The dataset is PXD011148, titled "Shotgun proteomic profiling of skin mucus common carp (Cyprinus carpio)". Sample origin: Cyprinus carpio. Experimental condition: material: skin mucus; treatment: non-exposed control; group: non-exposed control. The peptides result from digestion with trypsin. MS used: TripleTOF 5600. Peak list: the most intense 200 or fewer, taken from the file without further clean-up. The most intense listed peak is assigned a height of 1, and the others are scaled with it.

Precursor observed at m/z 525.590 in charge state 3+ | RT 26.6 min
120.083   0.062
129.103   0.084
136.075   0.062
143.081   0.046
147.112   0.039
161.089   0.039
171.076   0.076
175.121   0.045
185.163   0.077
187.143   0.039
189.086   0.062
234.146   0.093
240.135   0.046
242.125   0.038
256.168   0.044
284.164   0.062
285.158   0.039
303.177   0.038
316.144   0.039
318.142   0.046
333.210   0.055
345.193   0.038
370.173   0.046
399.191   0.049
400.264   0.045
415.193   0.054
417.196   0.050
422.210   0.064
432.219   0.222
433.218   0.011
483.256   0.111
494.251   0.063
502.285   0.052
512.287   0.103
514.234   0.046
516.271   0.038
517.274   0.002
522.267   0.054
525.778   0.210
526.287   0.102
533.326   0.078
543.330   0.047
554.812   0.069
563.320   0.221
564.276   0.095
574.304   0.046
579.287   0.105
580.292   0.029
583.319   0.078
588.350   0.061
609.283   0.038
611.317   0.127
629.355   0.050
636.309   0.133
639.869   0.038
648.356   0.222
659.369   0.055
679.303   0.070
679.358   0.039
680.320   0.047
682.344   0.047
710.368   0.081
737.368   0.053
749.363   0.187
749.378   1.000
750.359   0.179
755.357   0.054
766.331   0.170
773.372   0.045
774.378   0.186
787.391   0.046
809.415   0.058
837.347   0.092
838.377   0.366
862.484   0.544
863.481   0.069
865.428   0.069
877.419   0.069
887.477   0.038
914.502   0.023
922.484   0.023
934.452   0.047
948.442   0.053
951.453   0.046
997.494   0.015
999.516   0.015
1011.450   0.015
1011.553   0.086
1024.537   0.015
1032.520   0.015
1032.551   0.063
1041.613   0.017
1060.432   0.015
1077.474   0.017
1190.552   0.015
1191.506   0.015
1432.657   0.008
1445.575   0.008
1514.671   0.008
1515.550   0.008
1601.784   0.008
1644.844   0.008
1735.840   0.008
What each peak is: 129.103 is y1-H2O | 136.075 is imm Y | 147.112 is y1 | 422.210 is y4 | 563.320 is b5 | 564.276 is y6 | 679.303 is y7 | 710.368 is b6 | 766.331 is y8 | 809.415 is b7 | 948.442 is y10-CH4SO
What it could be:
#1 KGTLYM[Oxidation]VSDAAGSMK (highly likely)
Modifications: oxidation on M6
Formula: C66H111N17O23S2
Monoisotopic mass: 1573.7480 Da
Intensity explained: 12%
Order not fixed by the main ion series: K1-Y5, G12-M14